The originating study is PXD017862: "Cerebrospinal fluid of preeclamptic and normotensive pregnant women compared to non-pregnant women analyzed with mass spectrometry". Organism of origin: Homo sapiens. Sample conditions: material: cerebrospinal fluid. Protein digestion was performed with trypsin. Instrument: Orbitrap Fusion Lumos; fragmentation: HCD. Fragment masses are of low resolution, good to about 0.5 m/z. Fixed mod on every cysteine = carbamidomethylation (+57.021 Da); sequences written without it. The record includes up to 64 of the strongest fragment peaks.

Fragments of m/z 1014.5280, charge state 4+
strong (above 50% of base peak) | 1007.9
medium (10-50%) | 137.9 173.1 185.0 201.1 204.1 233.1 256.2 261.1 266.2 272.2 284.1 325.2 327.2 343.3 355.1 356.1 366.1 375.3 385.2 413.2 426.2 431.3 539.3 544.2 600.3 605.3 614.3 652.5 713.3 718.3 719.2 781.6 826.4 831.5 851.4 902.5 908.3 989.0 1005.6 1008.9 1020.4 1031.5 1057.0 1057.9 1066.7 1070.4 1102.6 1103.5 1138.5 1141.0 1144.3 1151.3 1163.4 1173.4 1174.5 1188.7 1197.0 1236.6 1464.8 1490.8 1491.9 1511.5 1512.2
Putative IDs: no peptide assigned
Neutral mass: 4054.083 Da